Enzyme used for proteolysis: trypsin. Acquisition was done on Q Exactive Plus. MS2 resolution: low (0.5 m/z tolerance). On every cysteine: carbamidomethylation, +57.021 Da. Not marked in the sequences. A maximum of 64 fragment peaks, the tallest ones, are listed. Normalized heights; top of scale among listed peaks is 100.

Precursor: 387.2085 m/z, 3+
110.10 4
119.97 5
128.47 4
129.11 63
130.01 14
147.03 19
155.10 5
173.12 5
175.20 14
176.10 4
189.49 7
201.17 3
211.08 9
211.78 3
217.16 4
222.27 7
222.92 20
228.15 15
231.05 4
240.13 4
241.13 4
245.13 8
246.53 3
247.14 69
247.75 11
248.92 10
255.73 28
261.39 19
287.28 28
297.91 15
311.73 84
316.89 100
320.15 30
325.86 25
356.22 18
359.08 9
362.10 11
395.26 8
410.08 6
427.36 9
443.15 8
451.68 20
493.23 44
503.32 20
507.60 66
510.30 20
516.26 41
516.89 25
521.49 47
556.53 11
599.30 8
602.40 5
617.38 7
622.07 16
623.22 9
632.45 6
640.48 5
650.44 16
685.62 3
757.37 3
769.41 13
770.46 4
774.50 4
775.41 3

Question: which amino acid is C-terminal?
Lysine, symbol K.

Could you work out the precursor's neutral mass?
(m/z − 1.00728) × 3 = 1158.604 Da.

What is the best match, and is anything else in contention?
KEHDEFVKK [secure, 99%]

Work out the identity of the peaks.
ion	m/z
y1	147.03
y4	521.49
y4^2	261.39
y5	650.44
y5^2	325.86
y7^2	451.68
y8^2	516.26
b3	395.26
b4	510.30
b4^2	255.73
b5^2	320.15
b8^2	507.60
y1-18	129.11
y3-18	356.22
y5-18	632.45
b2-18	240.13
b2-17	241.13
imm(H)	110.10

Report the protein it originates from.
Replication initiation factor RepA (repA, Q84BM6), residues 206 to 214.

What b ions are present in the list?
b3, b4, b5 and b8.

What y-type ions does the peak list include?
y1, y4, y5, y7 and y8.